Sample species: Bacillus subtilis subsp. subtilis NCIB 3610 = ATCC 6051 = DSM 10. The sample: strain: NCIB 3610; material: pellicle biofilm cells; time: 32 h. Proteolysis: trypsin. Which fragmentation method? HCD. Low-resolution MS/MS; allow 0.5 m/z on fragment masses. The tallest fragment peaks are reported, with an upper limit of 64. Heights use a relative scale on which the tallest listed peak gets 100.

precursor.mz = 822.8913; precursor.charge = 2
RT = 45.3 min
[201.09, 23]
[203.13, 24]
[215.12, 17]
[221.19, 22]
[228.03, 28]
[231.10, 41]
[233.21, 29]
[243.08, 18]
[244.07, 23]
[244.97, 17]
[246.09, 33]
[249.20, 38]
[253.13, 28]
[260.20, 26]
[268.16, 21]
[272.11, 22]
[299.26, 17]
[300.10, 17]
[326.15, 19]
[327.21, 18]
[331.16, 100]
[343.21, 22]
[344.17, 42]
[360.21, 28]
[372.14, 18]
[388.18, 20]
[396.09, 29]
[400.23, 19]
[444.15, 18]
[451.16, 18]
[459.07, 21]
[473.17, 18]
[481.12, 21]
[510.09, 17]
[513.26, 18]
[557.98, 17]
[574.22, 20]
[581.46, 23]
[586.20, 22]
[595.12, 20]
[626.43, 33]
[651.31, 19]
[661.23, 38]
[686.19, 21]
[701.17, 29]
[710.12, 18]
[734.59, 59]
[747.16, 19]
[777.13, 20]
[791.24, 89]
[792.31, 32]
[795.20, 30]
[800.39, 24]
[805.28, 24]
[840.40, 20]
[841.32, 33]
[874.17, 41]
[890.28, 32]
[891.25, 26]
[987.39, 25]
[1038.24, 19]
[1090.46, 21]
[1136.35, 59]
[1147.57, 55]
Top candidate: FTIFDTEGC(+57.02)TINAR (confidence 99%)
Molecular formula: C71H109N19O24S; Precursor error: +4.1 ppm; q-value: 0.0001; Protein: Uncharacterized protein YoaW (yoaW, O34541); Location: 63-76; Species: Bacillus subtilis; Order not shown by the fragments: F1-T2, I3-F4, D5-E7, A13-R14
Fragment ions: 221.19 -> a2+ | 228.03 -> y2-H2O+ | 231.10 -> b2-H2O+ | 246.09 -> y2+ | 249.20 -> b2+ | 343.21 -> y3-NH3+ | 344.17 -> b3-H2O+ | 360.21 -> y3+ | 473.17 -> y4+ | 481.12 -> a4+ | 574.22 -> y5+ | 734.59 -> y6+ | 791.24 -> y7+ | 792.31 -> y7+ isotope | 1136.35 -> y10+